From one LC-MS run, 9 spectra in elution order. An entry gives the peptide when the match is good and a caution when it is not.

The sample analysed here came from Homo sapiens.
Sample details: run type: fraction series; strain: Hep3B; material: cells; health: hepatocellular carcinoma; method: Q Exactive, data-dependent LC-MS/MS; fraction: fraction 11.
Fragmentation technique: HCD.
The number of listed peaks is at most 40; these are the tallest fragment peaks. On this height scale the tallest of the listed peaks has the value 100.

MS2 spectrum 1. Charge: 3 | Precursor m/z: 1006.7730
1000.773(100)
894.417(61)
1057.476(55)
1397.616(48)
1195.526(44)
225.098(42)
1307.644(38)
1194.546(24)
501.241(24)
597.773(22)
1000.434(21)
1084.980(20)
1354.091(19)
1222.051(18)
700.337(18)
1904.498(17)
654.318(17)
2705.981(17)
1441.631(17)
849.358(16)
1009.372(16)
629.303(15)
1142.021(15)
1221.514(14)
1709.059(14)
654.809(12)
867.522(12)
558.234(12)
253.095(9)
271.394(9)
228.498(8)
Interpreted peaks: 501.241 [y4], 629.303 [y6], 700.337 [y7], 894.417 [y9], 1057.476 [y10], 1194.546 [y11], 597.773 [y11^2+], 1307.644 [y12], 654.318 [y12^2+], 1084.980 [y21^2+], 1221.514 [y23^2+], 225.098 [b2], 849.358 [b7], 1009.372 [b8], 558.234 [b5-H2O], 1000.434 [precursor-H2O^3+], 1000.773 [precursor-NH3^3+]
Suggested sequence: HSSYTC[Carbamidomethyl]IC[Carbamidomethyl]GSGENSAVLHYGHAGAPNDR as its M+1 isotope (0.85) / anything else (0.15)
Calculated mass: 3016.2941 Da
Species: Homo sapiens

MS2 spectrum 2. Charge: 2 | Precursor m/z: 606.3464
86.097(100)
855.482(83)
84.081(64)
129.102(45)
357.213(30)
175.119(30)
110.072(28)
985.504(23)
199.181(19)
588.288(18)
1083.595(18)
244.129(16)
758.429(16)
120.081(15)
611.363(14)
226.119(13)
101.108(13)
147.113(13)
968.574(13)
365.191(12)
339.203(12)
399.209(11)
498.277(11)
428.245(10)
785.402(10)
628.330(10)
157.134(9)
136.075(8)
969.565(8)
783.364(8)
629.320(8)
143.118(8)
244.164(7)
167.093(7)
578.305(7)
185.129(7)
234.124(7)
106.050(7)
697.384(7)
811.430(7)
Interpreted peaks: 175.119 [y1], 399.209 [y3], 498.277 [y4], 611.363 [y5], 758.429 [y6], 855.482 [y7], 428.245 [y7^2+], 968.574 [y8], 1083.595 [y9], 244.129 [b2], 357.213 [b3], 226.119 [b2-H2O], 339.203 [b3-H2O], 101.108 [a1], 84.081 [immonium K-NH3], 86.097 [immonium L/I], 110.072 [immonium H], 120.081 [immonium F]
Suggested sequence: KDLPFIVSHR (0.99)
Calculated mass: 1210.6822 Da
Mass error: -3.3 ppm
Species: Homo sapiens

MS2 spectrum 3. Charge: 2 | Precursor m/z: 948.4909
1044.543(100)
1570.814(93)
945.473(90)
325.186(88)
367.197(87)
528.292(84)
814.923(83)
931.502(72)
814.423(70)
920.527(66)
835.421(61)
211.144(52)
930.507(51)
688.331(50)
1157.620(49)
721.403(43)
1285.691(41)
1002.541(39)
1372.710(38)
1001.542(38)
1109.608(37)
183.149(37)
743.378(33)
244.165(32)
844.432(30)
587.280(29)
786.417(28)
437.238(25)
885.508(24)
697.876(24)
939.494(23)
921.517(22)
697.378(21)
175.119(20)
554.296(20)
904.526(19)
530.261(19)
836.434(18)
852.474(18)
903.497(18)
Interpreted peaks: 175.119 [y1], 528.292 [y4], 743.378 [y6], 844.432 [y7], 945.473 [y8], 1044.543 [y9], 1157.620 [y10], 1285.691 [y11], 1372.710 [y12], 1570.814 [y14], 211.144 [b2], 835.421 [b8-NH3], 183.149 [a2], 939.494 [precursor-H2O^2+]
Suggested sequence: PIN[Deamidated]PTSQIVTTSQPQQR (0.50) / PINPTSQIVTTSQPQQR as its M+1 isotope (0.45)
Species: Homo sapiens

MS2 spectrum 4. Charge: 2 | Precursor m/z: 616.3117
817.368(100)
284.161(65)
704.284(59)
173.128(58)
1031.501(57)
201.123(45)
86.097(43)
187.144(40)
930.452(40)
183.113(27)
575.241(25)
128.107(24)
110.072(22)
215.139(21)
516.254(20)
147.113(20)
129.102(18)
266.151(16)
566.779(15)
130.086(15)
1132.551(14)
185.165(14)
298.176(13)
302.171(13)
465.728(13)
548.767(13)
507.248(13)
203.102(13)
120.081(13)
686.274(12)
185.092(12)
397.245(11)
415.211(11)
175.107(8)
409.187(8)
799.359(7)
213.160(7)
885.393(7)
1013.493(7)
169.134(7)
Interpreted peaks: 147.113 [y1], 415.211 [y3], 575.241 [y4], 704.284 [y5], 817.368 [y6], 409.187 [y6^2+], 930.452 [y7], 465.728 [y7^2+], 1031.501 [y8], 516.254 [y8^2+], 1132.551 [y9], 566.779 [y9^2+], 201.123 [b2], 302.171 [b3], 129.102 [y1-H2O], 130.086 [y1-NH3], 686.274 [y5-H2O], 799.359 [y6-H2O], 1013.493 [y8-H2O], 507.248 [y8-H2O^2+], 183.113 [b2-H2O], 284.161 [b3-H2O], 397.245 [b4-H2O], 173.128 [a2], 175.107 [TT-CO internal], 185.092 [TT-H2O internal], 187.144 [TL-CO internal], 203.102 [TT internal], 215.139 [TL internal], 86.097 [immonium L/I], 110.072 [immonium H]
Suggested sequence: VTTLLEC[Carbamidomethyl]MHK (0.99)
Calculated mass: 1230.6101 Da
Mass error: -1.0 ppm
Species: Homo sapiens

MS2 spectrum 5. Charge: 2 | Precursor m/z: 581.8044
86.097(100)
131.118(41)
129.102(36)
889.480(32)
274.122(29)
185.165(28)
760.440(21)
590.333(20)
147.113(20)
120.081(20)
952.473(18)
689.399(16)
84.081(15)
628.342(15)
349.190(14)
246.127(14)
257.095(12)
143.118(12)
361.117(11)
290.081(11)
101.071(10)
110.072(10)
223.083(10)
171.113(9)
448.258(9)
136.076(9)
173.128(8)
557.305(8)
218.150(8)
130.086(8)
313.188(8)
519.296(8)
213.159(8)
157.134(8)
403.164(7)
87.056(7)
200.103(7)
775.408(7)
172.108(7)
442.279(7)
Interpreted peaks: 147.113 [y1], 218.150 [y2], 349.190 [y3], 448.258 [y4], 519.296 [y5], 590.333 [y6], 689.399 [y7], 760.440 [y8], 889.480 [y9], 274.122 [b2], 403.164 [b3], 129.102 [y1-H2O], 130.086 [y1-NH3], 246.127 [a2], 143.118 [AV-CO internal], 171.113 [AV internal], 290.081 [C[Carbamidomethyl]E internal], 313.188 [AVAA internal], 361.117 [C[Carbamidomethyl]EA internal], 84.081 [immonium K-NH3], 86.097 [immonium L/I]
Suggested sequence: LC[Carbamidomethyl]EAVAAVMAK (0.99)
Calculated mass: 1161.5886 Da
Mass error: +4.9 ppm
Species: Homo sapiens

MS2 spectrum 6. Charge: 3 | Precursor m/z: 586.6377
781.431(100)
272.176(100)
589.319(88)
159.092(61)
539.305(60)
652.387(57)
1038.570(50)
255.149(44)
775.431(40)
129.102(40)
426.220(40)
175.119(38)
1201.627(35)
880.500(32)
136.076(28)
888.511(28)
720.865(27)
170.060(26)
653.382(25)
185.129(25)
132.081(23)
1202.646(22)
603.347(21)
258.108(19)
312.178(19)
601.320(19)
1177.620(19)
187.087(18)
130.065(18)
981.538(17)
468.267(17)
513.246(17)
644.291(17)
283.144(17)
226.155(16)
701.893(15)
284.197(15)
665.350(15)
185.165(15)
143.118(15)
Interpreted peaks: 175.119 [y1], 312.178 [y2], 426.220 [y3], 539.305 [y4], 652.387 [y5], 781.431 [y6], 880.500 [y7], 1038.570 [y9], 1201.627 [y10], 601.320 [y10^2+], 665.350 [y11^2+], 720.865 [y12-H2O^2+], 272.176 [a2], 258.108 [EQ internal], 136.076 [immonium Y], 159.092 [immonium W]
Suggested sequence: WIEQYGTVEILNHR (0.99)
Calculated mass: 1756.8897 Da
Mass error: +0.9 ppm
Species: Homo sapiens

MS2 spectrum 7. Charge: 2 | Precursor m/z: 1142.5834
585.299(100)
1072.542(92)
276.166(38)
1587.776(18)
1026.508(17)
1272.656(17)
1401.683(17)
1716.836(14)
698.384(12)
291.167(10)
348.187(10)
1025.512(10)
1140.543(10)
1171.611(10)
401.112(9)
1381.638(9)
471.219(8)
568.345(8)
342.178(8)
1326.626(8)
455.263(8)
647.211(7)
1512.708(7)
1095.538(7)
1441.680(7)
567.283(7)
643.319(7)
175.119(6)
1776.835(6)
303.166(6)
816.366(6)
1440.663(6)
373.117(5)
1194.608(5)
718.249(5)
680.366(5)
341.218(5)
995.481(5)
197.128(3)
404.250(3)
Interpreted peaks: 175.119 [y1], 276.166 [y2], 585.299 [y5], 698.384 [y6], 1072.542 [y9], 1171.611 [y10], 1272.656 [y11], 1587.776 [y13], 1716.836 [y14], 341.218 [b3], 455.263 [b4], 568.345 [b5], 471.219 [y4-NH3], 567.283 [y5-H2O], 680.366 [b6-NH3], 995.481 [b8-NH3], 1095.538 [b9-H2O], 1194.608 [b10-H2O], 197.128 [VP internal], 342.178 [INN internal]
Suggested sequence: IINNLEWETVPNYLPPDTR (0.99)
Calculated mass: 2283.1535 Da
Mass error: -0.6 ppm
Species: Homo sapiens

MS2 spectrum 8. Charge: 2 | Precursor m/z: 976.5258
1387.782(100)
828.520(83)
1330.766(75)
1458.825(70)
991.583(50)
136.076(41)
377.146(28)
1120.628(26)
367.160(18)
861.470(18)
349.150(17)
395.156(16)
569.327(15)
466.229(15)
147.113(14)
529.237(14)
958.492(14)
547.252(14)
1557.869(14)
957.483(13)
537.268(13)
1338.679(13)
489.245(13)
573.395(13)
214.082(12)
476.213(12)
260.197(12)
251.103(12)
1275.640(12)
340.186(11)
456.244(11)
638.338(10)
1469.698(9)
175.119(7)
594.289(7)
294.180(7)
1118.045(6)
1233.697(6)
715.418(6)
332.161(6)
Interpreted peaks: 147.113 [y1], 260.197 [y2], 573.395 [y5], 828.520 [y8], 991.583 [y9], 1120.628 [y10], 1233.697 [y11], 1330.766 [y12], 1387.782 [y13], 1458.825 [y14], 395.156 [b4], 214.082 [b3-H2O], 377.146 [b4-H2O], 476.213 [b5-H2O], 547.252 [b6-H2O], 367.160 [a4], 251.103 [SY internal], 340.186 [PLE internal], 456.244 [PSASL internal], 569.327 [PSASLI internal], 136.076 [immonium Y]
Suggested sequence: GSSYVAGPLEYPSASLILK (0.99)
Calculated mass: 1951.0302 Da
Mass error: +3.5 ppm
Species: Homo sapiens

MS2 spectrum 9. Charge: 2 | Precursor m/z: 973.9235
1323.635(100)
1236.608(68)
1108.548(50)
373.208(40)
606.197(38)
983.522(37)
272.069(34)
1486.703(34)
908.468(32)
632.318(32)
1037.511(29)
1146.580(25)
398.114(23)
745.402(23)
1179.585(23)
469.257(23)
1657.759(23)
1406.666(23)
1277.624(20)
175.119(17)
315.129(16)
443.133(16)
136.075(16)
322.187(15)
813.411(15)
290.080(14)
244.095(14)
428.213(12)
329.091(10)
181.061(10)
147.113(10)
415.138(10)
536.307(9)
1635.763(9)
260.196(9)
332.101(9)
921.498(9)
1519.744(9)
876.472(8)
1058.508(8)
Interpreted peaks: 175.119 [y1], 322.187 [y2], 469.257 [y3], 632.318 [y4], 745.402 [y5], 908.468 [y6], 1037.511 [y7], 1108.548 [y8], 1179.585 [y9], 1236.608 [y10], 1323.635 [y11], 1486.703 [y12], 1657.759 [y14], 290.080 [b2], 272.069 [b2-H2O], 329.091 [b3-H2O], 443.133 [b4-H2O], 606.197 [b5-H2O], 332.101 [C[Carbamidomethyl]GN internal], 136.075 [immonium Y]
Suggested sequence: EC[Carbamidomethyl]GNYSGAAEYLYFFR (0.99)
Calculated mass: 1945.8305 Da
Mass error: +1.0 ppm
Species: Homo sapiens